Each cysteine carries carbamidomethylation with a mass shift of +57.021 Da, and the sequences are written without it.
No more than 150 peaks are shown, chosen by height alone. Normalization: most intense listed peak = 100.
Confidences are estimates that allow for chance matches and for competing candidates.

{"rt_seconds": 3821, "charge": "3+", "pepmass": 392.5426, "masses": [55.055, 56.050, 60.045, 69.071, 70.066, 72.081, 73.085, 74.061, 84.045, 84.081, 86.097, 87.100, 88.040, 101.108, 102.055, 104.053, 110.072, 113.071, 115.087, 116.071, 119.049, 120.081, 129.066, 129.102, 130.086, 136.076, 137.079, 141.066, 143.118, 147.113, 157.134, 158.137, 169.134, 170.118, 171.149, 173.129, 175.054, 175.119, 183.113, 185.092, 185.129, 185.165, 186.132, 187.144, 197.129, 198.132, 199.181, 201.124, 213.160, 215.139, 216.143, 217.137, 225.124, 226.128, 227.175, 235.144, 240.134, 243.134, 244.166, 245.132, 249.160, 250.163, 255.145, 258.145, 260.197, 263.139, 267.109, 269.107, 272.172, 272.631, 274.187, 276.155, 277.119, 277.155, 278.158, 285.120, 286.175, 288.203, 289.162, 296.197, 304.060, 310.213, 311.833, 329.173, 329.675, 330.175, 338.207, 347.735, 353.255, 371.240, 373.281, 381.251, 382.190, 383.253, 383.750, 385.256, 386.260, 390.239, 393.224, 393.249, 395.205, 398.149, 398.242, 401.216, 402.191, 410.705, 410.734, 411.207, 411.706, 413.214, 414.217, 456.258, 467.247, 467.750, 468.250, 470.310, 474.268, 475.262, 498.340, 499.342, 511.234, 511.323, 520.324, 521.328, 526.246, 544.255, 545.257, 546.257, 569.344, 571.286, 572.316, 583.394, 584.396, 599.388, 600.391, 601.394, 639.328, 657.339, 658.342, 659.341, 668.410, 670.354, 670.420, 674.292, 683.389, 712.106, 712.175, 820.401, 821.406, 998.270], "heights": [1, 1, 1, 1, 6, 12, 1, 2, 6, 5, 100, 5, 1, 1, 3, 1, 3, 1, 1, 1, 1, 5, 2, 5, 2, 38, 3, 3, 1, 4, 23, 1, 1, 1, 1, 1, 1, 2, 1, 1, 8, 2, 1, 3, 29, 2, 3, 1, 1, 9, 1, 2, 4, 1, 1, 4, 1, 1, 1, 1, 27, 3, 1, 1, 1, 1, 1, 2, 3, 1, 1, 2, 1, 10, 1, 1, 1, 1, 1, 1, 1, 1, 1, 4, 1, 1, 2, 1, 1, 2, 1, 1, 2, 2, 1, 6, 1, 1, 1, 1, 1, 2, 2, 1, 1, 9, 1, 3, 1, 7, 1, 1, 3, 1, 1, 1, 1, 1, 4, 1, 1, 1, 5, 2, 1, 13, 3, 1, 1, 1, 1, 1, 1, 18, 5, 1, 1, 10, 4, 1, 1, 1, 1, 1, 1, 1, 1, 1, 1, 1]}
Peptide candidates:
#1 ELLYLMHEK (high, 99%)
Chemical formula: C54H86N12O15S
Intensity explained: 62%
Protein: Actin cytoskeleton-regulatory complex protein PAN1 (CNAG_07718, J9VV31)
Residues: 459-467
Taxon: Cryptococcus neoformans
Precursor neutral mass: 1174.606 Da
Annotated peaks: 147.113 y1, 74.061 y1 2+, 276.155 y2, 413.214 y3, 544.255 y4, 272.631 y4 2+, 657.339 y5, 329.173 y5 2+, 820.401 y6, 410.705 y6 2+, 467.247 y7 2+, 311.833 y7 3+, 243.134 b2, 129.102 y1-H2O, 130.086 y1-NH3, 258.145 y2-H2O, 395.205 y3-H2O, 526.246 y4-H2O, 639.328 y5-H2O, 402.191 y6-NH3 2+, 225.124 b2-H2O, 338.207 b3-H2O, 102.055 a1, 215.139 a2, 199.181 int. LL-CO, 217.137 int. LM-CO, 227.175 int. LL, 245.132 int. LM, 249.160 int. LY-CO, 267.109 int. HE, 269.107 int. MH, 277.155 int. LY, 382.190 int. LMH, 390.239 int. LLY, 398.149 int. MHE, 511.234 int. LMHE, 545.257 int. YLMH, 84.045 imm E-H2O, 84.081 imm K-NH3, 86.097 imm L/I, 101.108 imm K, 104.053 imm M, 110.072 imm H, 136.076 imm Y, 87.100 imm L/I M+1, 137.079 imm Y M+1, 216.143 a2 M+1, 226.128 b2-H2O M+1, 250.163 int. LY-CO M+1, 278.158 int. LY M+1, 329.675 y5 2+ M+1, 330.175 y5 2+ M+2, 411.207 y6 2+ M+1, 411.706 y6 2+ M+2, 414.217 y3 M+1, 467.750 y7 2+ M+1, 468.250 y7 2+ M+2, 546.257 int. YLMH M+1, 658.342 y5 M+1, 659.341 y5 M+2, 821.406 y6 M+1

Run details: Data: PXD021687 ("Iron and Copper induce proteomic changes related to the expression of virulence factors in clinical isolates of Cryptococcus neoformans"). The analysed material came from Cryptococcus neoformans VNI. Recorded for this sample: strain: clinical isolate 2807 (VNI); material: cytoplasmic protein extract of yeast cells; medium: minimal medium. The peptides come from proteins digested with trypsin. Instrument for these spectra: Q Exactive HF.